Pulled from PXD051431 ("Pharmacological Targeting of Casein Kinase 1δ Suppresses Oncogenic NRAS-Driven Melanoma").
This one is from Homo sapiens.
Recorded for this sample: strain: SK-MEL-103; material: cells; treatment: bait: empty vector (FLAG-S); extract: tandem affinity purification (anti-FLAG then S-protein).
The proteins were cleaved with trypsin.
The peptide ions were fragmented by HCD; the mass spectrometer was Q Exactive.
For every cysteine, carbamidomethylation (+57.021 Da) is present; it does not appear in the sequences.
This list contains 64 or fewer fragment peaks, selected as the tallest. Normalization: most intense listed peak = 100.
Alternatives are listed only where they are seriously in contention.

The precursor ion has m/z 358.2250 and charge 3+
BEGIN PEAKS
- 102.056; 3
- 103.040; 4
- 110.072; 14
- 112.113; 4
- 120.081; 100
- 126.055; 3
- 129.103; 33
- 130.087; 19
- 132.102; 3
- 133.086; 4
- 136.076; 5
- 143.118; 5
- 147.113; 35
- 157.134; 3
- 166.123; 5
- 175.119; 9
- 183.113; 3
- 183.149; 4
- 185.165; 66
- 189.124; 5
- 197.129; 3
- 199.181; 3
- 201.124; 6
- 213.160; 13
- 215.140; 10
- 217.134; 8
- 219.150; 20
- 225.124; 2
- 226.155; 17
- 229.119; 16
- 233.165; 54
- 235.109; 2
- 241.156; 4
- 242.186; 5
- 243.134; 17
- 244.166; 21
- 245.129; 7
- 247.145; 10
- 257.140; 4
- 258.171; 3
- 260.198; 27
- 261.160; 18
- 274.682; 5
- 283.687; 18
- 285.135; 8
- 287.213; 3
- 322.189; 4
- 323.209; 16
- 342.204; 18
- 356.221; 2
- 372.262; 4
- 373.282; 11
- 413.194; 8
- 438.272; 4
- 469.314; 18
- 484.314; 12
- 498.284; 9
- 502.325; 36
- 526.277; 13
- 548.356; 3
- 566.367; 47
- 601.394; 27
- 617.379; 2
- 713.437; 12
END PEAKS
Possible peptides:
  VFIFPPKPK	0.80
  VFLFPPKPK	0.15
Precursor neutral mass: 1071.653 Da
Assignments (top candidate): imm. F (120.081) | y5 (566.367) | y1 (147.113) | y1-H2O (129.103) | y2 (244.166) | a2 (219.150) | y1-NH3 (130.087) | y4 (469.314) | y5(2+) (283.687) | y2-H2O (226.155) | int PPK (323.209) | y6 (713.437) | b2 (247.145) | y3 (372.262)